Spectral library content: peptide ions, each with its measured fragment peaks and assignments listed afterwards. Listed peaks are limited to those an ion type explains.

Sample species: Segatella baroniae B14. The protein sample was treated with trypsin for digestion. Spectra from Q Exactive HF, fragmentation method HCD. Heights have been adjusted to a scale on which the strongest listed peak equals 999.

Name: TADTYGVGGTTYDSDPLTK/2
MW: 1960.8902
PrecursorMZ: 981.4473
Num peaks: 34
136.076 89 Y immonium
145.096 72 a2
147.113 63 y1
173.092 87 b2
217.081 99 DT internal
237.123 70 TY-CO internal
248.159 107 y2
265.119 59 TY internal
288.120 141 b3
312.192 43 PLT internal
322.141 62 TYG internal
371.154 100 b4-H2O
389.164 101 b4
421.208 43 TYGV internal
437.166 43 DTYG internal
440.286 54 y4-H2O
458.296 752 y4
534.216 69 b5-H2O
573.327 49 y5
591.237 157 b6-H2O
609.251 72 b6
660.355 163 y6
690.302 94 b7-H2O
775.381 142 y7
938.445 127 y8
1039.492 139 y9
1140.539 94 y10
1197.558 211 y11
1236.572 115 y12-H2O
1254.582 999 y12
1353.656 163 y13
1392.651 66 y14-H2O
1410.672 477 y14
1573.743 124 y15
Probability correct: 99%

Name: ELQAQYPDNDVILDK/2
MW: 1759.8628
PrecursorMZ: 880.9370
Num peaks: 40
130.086 25 y1-NH3
147.113 44 y1
200.103 118 QA internal
215.139 133 a2
225.123 139 b2-H2O
242.149 86 LQ internal
243.133 47 b2
262.139 112 y2
327.129 35 PDN internal
328.160 112 QAQ internal
329.143 47 NDV internal
353.181 546 b3-H2O
371.192 209 b3
375.223 157 y3
424.217 202 b4-H2O
441.244 41 LQAQ internal
442.156 155 PDND internal
442.230 130 b4
488.307 184 y4
514.766 53 y9²⁺
541.224 175 PDNDV internal
552.277 49 b5-H2O
553.264 26 b5-NH3
570.287 67 b5
587.375 96 y5
654.308 149 PDNDVI internal
702.402 37 y6
715.345 62 b6-H2O
733.354 62 b6
750.868 51 y13-H2O²⁺
816.447 106 y7
931.471 60 y8
1010.511 31 y9-H2O
1028.524 999 y9
1173.569 31 y10-H2O
1191.587 427 y10
1301.640 35 y11-H2O
1302.621 125 y11-NH3
1319.645 67 y11
1390.682 170 y12
Probability correct: 99%

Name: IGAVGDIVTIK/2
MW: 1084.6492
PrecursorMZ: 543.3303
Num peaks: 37
84.081 25 K-NH3 immonium
86.097 999 L/I immonium
101.071 15 GA-CO internal
129.066 17 GA internal
129.102 37 y1-H2O
130.086 32 y1-NH3
143.118 269 a2
147.113 96 y1
171.112 727 b2
183.112 22 VT-H2O internal
201.123 18 VT internal
213.159 12 IV internal
228.134 42 GAV internal
242.149 515 b3
260.196 57 y2
272.123 24 VGD internal
285.155 14 GAVG internal
286.139 59 GDI internal
313.223 132 a4
341.218 23 b4
343.161 16 AVGD internal
361.244 212 y3
385.207 52 VGDI internal
422.760 15 y8²⁺
460.312 99 y4
485.272 17 a6
495.255 14 b6-H2O
513.265 48 b6
573.396 100 y5
688.422 50 y6
727.429 14 y7-H2O
745.444 452 y7
808.456 24 b9-H2O
826.471 12 b9
844.512 152 y8
915.549 84 y9
972.570 273 y10
Probability correct: 99%

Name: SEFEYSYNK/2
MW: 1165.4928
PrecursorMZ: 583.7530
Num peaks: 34
84.045 57 E-H2O immonium
84.081 163 K-NH3 immonium
87.056 52 N immonium
102.055 129 E immonium
120.081 755 F immonium
129.102 333 y1-H2O
130.086 97 y1-NH3
136.076 300 Y immonium
147.113 217 y1
189.087 999 a2
199.071 35 b2-H2O
217.082 811 b2
223.108 61 YS-CO internal
243.146 31 y2-H2O
244.129 101 y2-NH3
249.123 274 EF-CO internal
251.102 97 YS internal
259.109 36 EF-H2O internal
261.155 330 y2
277.118 320 EF internal
346.139 37 b3-H2O
362.134 52 EYS-H2O internal
364.150 92 b3
365.147 31 SYN internal
380.146 35 EYS internal
407.193 35 y3-NH3
424.218 195 y3
440.181 54 FEY internal
511.251 326 y4
527.213 43 FEYS internal
674.313 477 y5
785.345 77 y6-H2O
803.356 267 y6
950.425 380 y7
Probability correct: 99%